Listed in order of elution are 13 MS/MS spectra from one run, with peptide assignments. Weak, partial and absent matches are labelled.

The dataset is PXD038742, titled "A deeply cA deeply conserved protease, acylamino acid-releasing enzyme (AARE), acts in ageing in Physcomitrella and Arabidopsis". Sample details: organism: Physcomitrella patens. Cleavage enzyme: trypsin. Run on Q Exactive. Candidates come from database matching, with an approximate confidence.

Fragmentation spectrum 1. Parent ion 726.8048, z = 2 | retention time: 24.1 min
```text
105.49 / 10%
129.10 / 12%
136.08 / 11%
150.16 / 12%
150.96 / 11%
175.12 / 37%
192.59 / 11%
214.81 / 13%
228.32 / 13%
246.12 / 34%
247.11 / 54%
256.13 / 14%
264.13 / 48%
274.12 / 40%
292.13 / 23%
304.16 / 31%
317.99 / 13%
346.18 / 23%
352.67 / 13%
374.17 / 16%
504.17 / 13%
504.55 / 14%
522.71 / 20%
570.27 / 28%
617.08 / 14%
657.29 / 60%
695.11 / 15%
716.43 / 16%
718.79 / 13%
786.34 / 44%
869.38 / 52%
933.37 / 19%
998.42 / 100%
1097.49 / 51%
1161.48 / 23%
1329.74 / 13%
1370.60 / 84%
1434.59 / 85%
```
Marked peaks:
175.12: y1
304.16: y2
570.27: y4
657.29: y5
786.34: y6
933.37: y7
1161.48: y9
292.13: b2
869.38: y7-64
998.42: y8-64
522.71: y8-18^2+
1097.49: y9-64
274.12: b2-18
374.17: b3-17
264.13: a2
136.08: imm. Y
Interpretation: QYVEM[Oxidation]ESHEER, probability 0.99
Precursor neutral mass: 1451.595 Da
Order not shown by the fragments: Q1-Y2, V3-E4, H8-E9

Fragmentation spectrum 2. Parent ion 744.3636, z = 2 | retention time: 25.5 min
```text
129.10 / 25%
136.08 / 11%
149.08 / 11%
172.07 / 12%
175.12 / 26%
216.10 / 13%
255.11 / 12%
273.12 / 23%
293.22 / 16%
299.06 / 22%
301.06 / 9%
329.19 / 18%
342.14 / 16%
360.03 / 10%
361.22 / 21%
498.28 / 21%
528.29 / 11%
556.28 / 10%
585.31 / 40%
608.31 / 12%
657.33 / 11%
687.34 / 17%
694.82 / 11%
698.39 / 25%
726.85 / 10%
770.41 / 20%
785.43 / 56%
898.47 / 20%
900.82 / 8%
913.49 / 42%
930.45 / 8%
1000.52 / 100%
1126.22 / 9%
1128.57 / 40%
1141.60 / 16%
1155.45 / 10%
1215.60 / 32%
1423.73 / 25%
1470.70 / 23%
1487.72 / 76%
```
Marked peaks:
175.12: y1
361.22: y3
498.28: y4
585.31: y5
698.39: y6
785.43: y7
913.49: y8
1000.52: y9
1128.57: y10
1215.60: y11
608.31: y11^2+
687.34: y13^2+
172.07: b2
273.12: b3
556.28: y10-17^2+
255.11: b3-18
342.14: b4-18
1487.72: p
216.10: int. SQ
Interpretation: NGTSQSQSLSHSVR, probability 0.99
Precursor neutral mass: 1486.713 Da
Order not shown by the fragments: S12-V13

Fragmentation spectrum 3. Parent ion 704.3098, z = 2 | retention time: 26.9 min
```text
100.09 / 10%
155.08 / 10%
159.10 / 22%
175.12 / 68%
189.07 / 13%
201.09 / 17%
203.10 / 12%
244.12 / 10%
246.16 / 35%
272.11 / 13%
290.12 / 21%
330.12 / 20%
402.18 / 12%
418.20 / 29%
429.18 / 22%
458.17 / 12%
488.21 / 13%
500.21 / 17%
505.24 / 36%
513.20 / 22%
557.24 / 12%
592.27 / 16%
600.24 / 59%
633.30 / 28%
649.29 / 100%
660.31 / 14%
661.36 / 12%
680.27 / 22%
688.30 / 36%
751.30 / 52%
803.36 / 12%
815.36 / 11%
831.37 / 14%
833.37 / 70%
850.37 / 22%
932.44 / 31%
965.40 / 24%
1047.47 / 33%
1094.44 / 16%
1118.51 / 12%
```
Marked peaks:
175.12: y1
246.16: y2
633.30: y6
833.37: y8
932.44: y9
1047.47: y10
1118.51: y11
815.36: y8-18
272.11: b3-18
458.17: b5-18
557.24: b6-18
Interpretation: MGTADVEAGSQDAR, probability 0.99
Precursor neutral mass: 1406.605 Da
Order not shown by the fragments: M1-T3, E7-A8, G9-D12
Probably mixed in: VSEEDVASC[Carbamidomethyl]EER (2+), giving y5 680.27, y6 751.30, y7 850.37, y8 965.40, y9 1094.44

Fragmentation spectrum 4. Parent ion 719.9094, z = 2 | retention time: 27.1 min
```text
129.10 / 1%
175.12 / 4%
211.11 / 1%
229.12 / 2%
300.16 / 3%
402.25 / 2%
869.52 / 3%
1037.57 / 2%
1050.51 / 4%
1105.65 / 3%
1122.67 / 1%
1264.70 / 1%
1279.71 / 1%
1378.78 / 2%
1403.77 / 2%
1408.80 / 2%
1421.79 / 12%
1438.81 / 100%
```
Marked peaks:
175.12: y1
402.25: y3
869.52: y7
1122.67: y9
1037.57: b10
1264.70: b12
1105.65: y9-17
1279.71: y11-17
1438.81: p
Interpretation: AASSPRPIKELNR, probability 0.90
Precursor neutral mass: 1437.804 Da
Order not shown by the fragments: A1-S4, P5-R6, P7-E10, L11-N12

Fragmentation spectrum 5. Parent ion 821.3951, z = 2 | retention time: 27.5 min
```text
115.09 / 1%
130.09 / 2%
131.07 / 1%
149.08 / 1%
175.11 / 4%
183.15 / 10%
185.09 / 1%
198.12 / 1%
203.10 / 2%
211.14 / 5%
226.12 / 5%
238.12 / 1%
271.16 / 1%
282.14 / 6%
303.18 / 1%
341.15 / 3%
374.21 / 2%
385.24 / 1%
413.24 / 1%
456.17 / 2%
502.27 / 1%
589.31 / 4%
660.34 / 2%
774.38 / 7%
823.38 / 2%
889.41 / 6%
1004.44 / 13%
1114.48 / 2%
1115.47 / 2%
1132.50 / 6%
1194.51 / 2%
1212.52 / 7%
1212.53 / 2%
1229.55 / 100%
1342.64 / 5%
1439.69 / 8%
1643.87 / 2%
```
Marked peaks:
303.18: y2
374.21: y3
502.27: y4
589.31: y5
660.34: y6
774.38: y7
889.41: y8
1004.44: y9
1132.50: y10
1229.55: y11
1342.64: y12
1439.69: y13
203.10: b2
413.24: b4
1114.48: y10-18
1115.47: y10-17
1212.52: y11-17
185.09: b2-18
282.14: b3-18
385.24: a4
183.15: int. PL-28
198.12: int. PQ-28
211.14: int. PL
226.12: int. PQ
341.15: int. PQD
456.17: int. PQDD
Interpretation: TTPLPQDDNASQAQR, probability 0.99
Precursor neutral mass: 1640.776 Da
Order not shown by the fragments: Q14-R15

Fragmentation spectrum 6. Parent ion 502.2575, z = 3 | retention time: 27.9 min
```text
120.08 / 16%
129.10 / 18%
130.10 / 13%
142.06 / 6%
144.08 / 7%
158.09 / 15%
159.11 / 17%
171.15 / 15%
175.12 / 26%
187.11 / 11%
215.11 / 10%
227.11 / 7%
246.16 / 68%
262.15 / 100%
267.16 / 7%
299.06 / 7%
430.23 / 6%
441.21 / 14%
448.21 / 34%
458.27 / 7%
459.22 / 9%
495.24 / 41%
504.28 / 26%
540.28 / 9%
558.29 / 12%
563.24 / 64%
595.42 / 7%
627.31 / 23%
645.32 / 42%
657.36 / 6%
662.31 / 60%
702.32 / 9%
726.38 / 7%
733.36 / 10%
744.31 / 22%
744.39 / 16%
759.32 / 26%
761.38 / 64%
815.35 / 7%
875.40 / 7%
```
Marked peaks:
175.12: y1
262.15: y2
448.21: y4
563.24: y5
662.31: y6
761.38: y7
187.11: b2
430.23: b4
645.32: b6
744.39: b7
158.09: y1-17
627.31: b6-18
726.38: b7-18
159.11: a2
459.22: int. KDNT
Interpretation: SVKDNTVVVDADSR, probability 0.99
Precursor neutral mass: 1503.751 Da
Order not shown by the fragments: S1-V2, K3-D4, N5-T6, A11-D12

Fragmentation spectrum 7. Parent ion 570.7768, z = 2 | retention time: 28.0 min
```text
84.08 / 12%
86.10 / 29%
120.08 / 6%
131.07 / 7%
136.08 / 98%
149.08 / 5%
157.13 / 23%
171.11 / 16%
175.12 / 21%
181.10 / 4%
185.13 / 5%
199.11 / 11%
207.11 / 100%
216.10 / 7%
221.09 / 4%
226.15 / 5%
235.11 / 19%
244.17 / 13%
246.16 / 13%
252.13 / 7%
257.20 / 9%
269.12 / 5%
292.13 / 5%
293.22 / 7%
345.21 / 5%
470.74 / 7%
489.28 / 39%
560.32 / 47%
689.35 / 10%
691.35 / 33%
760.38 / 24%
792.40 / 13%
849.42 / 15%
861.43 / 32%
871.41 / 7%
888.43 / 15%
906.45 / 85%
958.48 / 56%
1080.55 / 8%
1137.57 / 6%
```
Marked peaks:
175.12: y1
489.28: y5
560.32: y6
691.35: y7
792.40: y8
849.42: y9
906.45: y10
235.11: b2
292.13: b3
888.43: y10-18
207.11: a2
171.11: int. AV
216.10: int. GGT
221.09: int. YG
136.08: imm. Y
Interpretation: AYGGTMAGSAVR, probability 0.99
Precursor neutral mass: 1139.539 Da
Order not shown by the fragments: A1-Y2, G8-V11

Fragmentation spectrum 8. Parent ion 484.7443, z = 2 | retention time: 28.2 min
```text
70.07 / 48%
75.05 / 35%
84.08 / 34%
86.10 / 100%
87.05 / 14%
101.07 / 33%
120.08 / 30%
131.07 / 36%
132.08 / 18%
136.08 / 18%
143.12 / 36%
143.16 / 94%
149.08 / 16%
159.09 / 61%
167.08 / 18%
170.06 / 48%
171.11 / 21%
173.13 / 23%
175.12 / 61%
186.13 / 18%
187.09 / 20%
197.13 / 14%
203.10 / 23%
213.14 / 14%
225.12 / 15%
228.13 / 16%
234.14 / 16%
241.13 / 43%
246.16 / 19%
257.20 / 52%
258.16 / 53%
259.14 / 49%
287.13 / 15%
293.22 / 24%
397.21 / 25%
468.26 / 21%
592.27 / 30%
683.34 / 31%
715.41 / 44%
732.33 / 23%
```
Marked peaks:
234.14: y2
397.21: y3
683.34: y6
258.16: a2
84.08: imm. K-17
101.07: imm. Q
136.08: imm. Y
159.09: imm. W
Interpretation: WVSAQYSK, probability 0.90
Precursor neutral mass: 967.474 Da
Order not shown by the fragments: W1-V2, S3-Q5, S7-K8

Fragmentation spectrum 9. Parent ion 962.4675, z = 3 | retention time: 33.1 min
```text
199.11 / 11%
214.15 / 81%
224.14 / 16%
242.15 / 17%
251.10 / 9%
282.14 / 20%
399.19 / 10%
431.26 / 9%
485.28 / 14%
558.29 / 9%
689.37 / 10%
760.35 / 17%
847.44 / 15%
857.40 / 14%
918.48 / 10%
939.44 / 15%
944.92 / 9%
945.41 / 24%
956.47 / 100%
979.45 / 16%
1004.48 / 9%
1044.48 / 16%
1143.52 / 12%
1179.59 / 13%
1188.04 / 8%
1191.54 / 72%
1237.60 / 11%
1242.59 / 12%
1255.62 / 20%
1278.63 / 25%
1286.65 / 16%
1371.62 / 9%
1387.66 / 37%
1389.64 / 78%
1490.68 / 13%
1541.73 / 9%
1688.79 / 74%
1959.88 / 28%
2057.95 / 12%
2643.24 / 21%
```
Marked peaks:
979.45: y9
1191.54: y11
1389.64: y13
1490.68: y14
1688.79: y16
242.15: b2
1371.62: y13-18
224.14: b2-18
1179.59: b11-18
214.15: a2
956.47: p-18^3+
199.11: int. PT
399.19: int. PVSD
Interpretation: QIPVSDKSENVPTTPTPDAESETSKVE, probability 0.60
Precursor neutral mass: 2884.381 Da

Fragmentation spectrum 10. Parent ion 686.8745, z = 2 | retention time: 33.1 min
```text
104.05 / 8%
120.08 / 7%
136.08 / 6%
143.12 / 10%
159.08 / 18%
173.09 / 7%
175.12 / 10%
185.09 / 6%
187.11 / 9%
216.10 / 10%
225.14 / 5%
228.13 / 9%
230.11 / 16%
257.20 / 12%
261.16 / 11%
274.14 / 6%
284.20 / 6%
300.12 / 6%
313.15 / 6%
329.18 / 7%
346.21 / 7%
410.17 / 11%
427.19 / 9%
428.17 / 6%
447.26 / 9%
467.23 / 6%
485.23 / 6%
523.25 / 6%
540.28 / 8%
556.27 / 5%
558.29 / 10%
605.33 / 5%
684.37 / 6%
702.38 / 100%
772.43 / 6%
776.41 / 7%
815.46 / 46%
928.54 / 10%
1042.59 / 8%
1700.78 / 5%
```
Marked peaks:
346.21: y4
447.26: y5
605.33: y7
702.38: y8
815.46: y9
928.54: y10
1042.59: y11
159.08: b2
230.11: b3
558.29: b6
329.18: y4-17
684.37: y8-18
313.15: b4-18
427.19: b5-18
540.28: b6-18
173.09: int. AT
185.09: int. PS
216.10: int. TN
228.13: int. NI
485.23: int. PSATGA
Interpretation: SAATNIIPSATGAAK, probability 0.99
Precursor neutral mass: 1371.734 Da
Order not shown by the fragments: S1-A2, S9-A10, G12-K15

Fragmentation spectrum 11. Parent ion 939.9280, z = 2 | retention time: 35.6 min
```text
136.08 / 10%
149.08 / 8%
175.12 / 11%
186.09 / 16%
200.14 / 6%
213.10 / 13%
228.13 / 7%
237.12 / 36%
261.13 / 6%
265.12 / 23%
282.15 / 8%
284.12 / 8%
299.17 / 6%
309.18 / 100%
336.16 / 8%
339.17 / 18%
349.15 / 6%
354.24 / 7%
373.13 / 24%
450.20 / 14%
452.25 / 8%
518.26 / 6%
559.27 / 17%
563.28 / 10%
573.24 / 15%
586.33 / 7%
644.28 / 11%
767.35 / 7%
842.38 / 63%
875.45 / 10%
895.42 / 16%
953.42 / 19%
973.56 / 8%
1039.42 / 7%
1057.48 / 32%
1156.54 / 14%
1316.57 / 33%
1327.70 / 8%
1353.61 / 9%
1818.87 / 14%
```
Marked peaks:
213.10: y2
373.13: y3
573.24: y5
644.28: y6
842.38: y8
1057.48: y10
1156.54: y11
1316.57: y12
265.12: b2
336.16: b3
450.20: b4
563.28: b5
953.42: y9-17
237.12: a2
186.09: int. AN
200.14: int. NI-28
228.13: int. NI
299.17: int. ANI
349.15: int. YAN
136.08: imm. Y
Interpretation: TYANIC[Carbamidomethyl]VSQPTASIC[Carbamidomethyl]HG, probability 0.99
Precursor neutral mass: 1877.841 Da
Order not shown by the fragments: T1-Y2, S8-Q9, P10-T11, S13-I14, H16-G17

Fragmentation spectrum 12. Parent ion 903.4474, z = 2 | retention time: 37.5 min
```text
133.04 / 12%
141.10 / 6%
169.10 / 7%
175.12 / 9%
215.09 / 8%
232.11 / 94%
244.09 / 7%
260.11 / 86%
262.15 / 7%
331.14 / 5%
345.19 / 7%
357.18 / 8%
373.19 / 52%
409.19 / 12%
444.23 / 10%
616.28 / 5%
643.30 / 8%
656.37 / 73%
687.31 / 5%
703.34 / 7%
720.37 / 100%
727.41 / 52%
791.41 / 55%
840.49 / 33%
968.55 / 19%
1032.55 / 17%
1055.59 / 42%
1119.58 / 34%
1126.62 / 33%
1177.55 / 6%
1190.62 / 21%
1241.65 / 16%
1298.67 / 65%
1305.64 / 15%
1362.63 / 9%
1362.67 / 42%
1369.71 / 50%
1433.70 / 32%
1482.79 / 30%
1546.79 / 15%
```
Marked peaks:
175.12: y1
262.15: y2
409.19: y3
720.37: y6
791.41: y7
1032.55: y9
1119.58: y10
1190.62: y11
1305.64: y12
1362.67: y13
1433.70: y14
1546.79: y15
260.11: b2
373.19: b3
444.23: b4
616.28: b6
687.31: b7
345.19: y3-64
656.37: y6-64
703.34: y6-17
727.41: y7-64
840.49: y8-64
968.55: y9-64
1055.59: y10-64
1126.62: y11-64
1241.65: y12-64
1298.67: y13-64
1369.71: y14-64
1482.79: y15-64
133.04: a1
232.11: a2
141.10: int. AP-28
169.10: int. AP
244.09: int. AGD
357.18: int. LAGD
Interpretation: C[Carbamidomethyl]VLAGDASQLAPTIM[Oxidation]SR, probability 0.99
Precursor neutral mass: 1804.880 Da
Order not shown by the fragments: C1-V2, Q9-L10, P12-I14

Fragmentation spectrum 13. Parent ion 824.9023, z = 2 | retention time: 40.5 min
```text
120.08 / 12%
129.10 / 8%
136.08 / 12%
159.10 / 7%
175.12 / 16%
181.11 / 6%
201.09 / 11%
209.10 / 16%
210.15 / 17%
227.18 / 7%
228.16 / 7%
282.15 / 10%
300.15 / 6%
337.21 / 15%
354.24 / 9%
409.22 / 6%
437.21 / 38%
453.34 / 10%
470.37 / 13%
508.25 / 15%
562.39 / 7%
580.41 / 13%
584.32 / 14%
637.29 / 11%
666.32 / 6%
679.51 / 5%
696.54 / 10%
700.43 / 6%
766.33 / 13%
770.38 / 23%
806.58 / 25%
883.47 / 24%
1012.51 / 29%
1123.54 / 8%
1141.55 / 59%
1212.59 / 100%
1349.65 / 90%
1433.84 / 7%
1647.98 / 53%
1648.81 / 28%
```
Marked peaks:
175.12: y1
584.32: y4
770.38: y6
883.47: y7
1012.51: y8
1141.55: y9
1212.59: y10
1349.65: y11
201.09: b2
300.15: b3
437.21: b4
508.25: b5
637.29: b6
766.33: b7
1123.54: y9-18
666.32: y11-18^2+
282.15: b3-18
409.22: a4
1648.81: p
181.11: int. HA-28
209.10: int. HA
120.08: imm. F
136.08: imm. Y
Interpretation: [Acetyl]-ASVHAEELGEFYVR, probability 0.99
Precursor neutral mass: 1647.790 Da
Order not shown by the fragments: A1-S2, G9-E10, F11-V13